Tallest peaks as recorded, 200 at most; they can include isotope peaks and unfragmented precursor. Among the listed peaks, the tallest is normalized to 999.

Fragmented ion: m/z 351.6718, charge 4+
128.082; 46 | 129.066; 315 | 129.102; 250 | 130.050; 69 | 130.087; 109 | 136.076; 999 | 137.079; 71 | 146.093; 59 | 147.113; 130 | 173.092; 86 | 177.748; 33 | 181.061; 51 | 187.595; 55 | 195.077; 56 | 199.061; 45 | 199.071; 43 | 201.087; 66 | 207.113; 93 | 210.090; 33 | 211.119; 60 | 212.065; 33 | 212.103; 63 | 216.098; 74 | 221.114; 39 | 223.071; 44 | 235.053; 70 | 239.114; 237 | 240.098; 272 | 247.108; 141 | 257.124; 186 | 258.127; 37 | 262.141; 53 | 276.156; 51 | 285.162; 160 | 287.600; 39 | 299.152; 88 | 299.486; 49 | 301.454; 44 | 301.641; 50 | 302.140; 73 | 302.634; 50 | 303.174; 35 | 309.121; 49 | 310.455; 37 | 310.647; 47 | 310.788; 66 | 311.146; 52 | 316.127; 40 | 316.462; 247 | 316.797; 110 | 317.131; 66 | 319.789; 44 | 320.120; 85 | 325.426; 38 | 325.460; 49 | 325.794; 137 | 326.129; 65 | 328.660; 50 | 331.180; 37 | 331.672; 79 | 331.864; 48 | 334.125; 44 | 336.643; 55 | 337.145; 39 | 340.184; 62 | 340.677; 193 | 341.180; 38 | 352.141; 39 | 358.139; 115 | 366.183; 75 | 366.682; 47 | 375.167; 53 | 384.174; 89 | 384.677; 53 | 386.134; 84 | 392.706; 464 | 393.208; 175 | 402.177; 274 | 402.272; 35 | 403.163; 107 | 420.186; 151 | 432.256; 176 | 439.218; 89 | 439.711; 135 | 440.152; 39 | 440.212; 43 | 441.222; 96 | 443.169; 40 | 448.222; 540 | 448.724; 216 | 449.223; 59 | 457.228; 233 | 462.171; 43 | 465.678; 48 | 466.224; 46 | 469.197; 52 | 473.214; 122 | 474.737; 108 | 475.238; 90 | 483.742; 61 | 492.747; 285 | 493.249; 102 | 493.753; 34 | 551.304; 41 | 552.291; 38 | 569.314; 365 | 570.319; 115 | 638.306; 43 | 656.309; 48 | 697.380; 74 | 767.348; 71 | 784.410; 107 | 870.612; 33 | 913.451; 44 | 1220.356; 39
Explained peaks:
147.11,y_1
276.16,y_2
432.26,y_3
569.31,y_4
285.16,y_4²⁺
697.38,y_5
784.41,y_6
392.71,y_6²⁺
262.14,y_6³⁺
913.45,y_7
457.23,y_7²⁺
492.75,y_8²⁺
638.31,y_10²⁺
257.12,b_2
420.19,b_3
129.10,y_1-H2O
130.09,y_1-NH3
551.30,y_4-H2O
552.29,y_4-NH3
340.18,y_5-H2O²⁺
340.68,y_5-NH3²⁺
448.22,y_7-H2O²⁺
483.74,y_8-H2O²⁺
239.11,b_2-H2O
240.10,b_2-NH3
402.18,b_3-H2O
403.16,b_3-NH3
473.21,b_4-H2O
173.09,int(AE-CO)
201.09,int(AE)
216.10,int(SQ)
136.08,immonium Y
137.08,immonium Y isotope
258.13,b_2 isotope
341.18,y_5-NH3²⁺ isotope
393.21,y_6²⁺ isotope
448.72,y_7-H2O²⁺ isotope
449.22,y_7-H2O²⁺ 2nd isotope
493.25,y_8²⁺ isotope
493.75,y_8²⁺ 2nd isotope
570.32,y_4 isotope
Peptide call: QQYAESQHREK (99%)
Modifications: none
Formula: C58H90N20O21
Theoretical neutral mass: 1402.6589 Da
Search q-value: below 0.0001
Taxon: Trichoplusia ni

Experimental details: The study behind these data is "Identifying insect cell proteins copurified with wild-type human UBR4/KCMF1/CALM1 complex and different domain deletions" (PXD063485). Organism: Trichoplusia ni. Protein digestion was performed with trypsin. MS2 spectra: HCD, acquired on Orbitrap Exploris 480.